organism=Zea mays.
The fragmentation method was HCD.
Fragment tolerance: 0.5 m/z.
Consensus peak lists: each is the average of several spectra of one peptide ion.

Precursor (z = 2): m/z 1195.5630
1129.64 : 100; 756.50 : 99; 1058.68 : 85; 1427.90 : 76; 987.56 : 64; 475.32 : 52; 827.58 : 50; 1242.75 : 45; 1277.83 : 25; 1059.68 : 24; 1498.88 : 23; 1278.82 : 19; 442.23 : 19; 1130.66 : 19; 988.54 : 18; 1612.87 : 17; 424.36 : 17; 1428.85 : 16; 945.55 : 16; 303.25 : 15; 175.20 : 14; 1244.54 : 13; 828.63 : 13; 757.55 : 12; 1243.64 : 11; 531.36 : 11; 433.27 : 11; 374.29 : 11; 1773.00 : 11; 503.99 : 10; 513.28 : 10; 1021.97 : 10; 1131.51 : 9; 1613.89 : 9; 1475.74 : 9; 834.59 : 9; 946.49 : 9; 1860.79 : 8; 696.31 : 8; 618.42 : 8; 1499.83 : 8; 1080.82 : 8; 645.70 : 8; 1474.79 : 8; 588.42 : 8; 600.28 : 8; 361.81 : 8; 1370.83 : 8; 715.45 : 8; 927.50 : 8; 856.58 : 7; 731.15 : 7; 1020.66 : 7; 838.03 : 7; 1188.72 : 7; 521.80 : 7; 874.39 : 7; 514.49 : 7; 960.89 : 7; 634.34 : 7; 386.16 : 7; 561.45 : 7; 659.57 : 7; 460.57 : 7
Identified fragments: 175.20 = y1, 303.25 = y3, 374.29 = y4, 442.23 = b5-H2O, 475.32 = y5, 513.28 = b6-H2O, 531.36 = b6, 588.42 = y6, 600.28 = b7-H2O, 618.42 = b7, 659.57 = y7, 756.50 = y8, 757.55 = y8+i, 827.58 = y9, 828.63 = y9+i, 874.39 = b9-H2O, 945.55 = b10-H2O, 987.56 = y10, 988.54 = y10+i, 1020.66 = b11, 1058.68 = y11, 1059.68 = y11+i, 1080.82 = y23^2, 1129.64 = y12, 1130.66 = y12+i, 1242.75 = y13, 1244.54 = b13-NH3, 1370.83 = y14, 1427.90 = y15, 1428.85 = y15+i, 1498.88 = y16, 1499.83 = y16+i, 1612.87 = y17, 1613.89 = y17+i, 1773.00 = y18
Shortlist:
* ETASAASC[Carbamidomethyl]NAGQLAAC[Carbamidomethyl]APAITAGAR [99%]
Elemental formula: C95H160N32O36S2
Bonds covered: 19 of 24